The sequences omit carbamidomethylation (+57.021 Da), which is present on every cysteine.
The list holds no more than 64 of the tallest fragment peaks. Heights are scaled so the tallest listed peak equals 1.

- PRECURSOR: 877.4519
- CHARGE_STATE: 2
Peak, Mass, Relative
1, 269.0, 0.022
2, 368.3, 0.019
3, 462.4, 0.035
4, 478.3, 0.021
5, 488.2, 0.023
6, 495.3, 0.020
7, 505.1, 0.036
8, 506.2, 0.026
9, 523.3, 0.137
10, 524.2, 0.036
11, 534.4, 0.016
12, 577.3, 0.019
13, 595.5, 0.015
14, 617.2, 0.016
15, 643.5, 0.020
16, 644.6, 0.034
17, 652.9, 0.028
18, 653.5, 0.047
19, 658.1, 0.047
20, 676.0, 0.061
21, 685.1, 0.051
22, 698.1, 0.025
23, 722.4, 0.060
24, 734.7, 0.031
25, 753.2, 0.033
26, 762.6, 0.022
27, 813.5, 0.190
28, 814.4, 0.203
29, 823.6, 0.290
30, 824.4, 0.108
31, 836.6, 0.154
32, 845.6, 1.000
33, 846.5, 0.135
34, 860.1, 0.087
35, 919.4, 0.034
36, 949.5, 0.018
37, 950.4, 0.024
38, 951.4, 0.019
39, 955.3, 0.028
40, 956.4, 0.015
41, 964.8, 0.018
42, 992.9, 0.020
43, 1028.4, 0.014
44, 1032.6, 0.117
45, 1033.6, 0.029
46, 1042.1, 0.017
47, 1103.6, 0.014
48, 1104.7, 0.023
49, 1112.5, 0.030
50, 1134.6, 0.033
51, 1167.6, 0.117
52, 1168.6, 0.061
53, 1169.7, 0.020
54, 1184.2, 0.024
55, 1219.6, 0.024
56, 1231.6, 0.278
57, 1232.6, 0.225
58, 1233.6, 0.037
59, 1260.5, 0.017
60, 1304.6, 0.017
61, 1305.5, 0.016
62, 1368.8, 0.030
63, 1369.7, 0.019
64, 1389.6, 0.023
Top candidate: NATVHPGLELPLM(ox)M(ox)AK
ID confidence: 0.99
PTMs: oxidation on M13 and oxidation on M14; Formula: C76H128N20O23S2; Calculated mass: 1752.8903 Da; Error: -0.6 ppm; Intensity explained: 27%; Cleavages seen: 6 of 15; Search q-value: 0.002; From protein: Phosphoribosyl pyrophosphate synthase-associated protein 1 (PRPSAP1, Q14558); Residues: 221-236; Species: Homo sapiens; Neutral mass: 1752.889 Da; Order not fixed by the main ion series: N1-V4, G7-E9, P11-M13, M14-K16
Matched peaks: 1231.6 is y11+, 1232.6 is y11+ isotope, 523.3 is b5+, 1032.6 is b10+, 722.4 is y6+, 685.1 is y12++, 524.2 is b5+ isotope, 505.1 is b5-H2O+, 919.4 is b9+, 1134.6 is y10+, 1112.5 is b11-NH3+, 1368.8 is y12+, 1033.6 is b10+ isotope, 1389.6 is b13+, 269.0 is b3-H2O+, 495.3 is a5+, 1369.7 is y12+ isotope

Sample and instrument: Sample species: Homo sapiens. The sample: strain: MCF-7; material: cells; extract: immunoprecipitate, in-gel trypsin digest. The protease used was trypsin. The fragment scans are low resolution (about ±0.5 m/z).